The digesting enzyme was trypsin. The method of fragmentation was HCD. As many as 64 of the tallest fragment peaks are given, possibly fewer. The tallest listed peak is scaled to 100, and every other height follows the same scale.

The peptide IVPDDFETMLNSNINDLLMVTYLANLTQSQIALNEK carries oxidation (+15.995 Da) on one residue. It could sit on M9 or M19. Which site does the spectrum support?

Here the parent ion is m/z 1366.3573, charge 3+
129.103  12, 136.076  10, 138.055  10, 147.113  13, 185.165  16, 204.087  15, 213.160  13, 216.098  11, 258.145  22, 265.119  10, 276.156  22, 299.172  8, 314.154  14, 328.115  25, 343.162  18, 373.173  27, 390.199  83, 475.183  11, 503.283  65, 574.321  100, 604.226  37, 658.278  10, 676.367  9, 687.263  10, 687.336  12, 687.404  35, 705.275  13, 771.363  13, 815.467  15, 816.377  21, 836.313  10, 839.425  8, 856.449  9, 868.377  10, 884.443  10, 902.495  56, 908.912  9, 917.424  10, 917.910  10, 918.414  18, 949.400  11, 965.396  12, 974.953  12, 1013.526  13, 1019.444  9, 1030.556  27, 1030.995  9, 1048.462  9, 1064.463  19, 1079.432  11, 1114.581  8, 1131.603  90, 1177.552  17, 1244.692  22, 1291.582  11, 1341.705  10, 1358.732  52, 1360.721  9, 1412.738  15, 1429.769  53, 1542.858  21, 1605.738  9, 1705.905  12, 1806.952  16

The site is M9: IVPDDFETM[Oxidation]LNSNINDLLMVTYLANLTQSQIALNEK. Ion(s) b9 at 1064.463, b10 at 1177.552 and b11 at 1291.582: match for M9, no match for M19.

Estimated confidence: 0.99
What each peak is:
mz,ion
147.113,y1
276.156,y2
390.199,y3
503.283,y4
574.321,y5
687.404,y6
815.467,y7
902.495,y8
1030.556,y9
1131.603,y10
1244.692,y11
1358.732,y12
1429.769,y13
1542.858,y14
1705.905,y15
1806.952,y16
213.160,b2
687.336,b6
816.377,b7
917.424,b8
1064.463,b9
1177.552,b10
1291.582,b11
1605.738,b14
129.103,y1-18
258.145,y2-18
373.173,y3-17
1013.526,y9-17
1114.581,y10-17
1341.705,y12-17
1412.738,y13-17
185.165,a2
216.098,int(QS)
265.119,int(TY)
299.172,int(LAN)
328.115,int(PDD)
343.162,int(IND)
475.183,int(PDDF)
604.226,int(PDDFE)
705.275,int(PDDFET)
136.076,imm. Y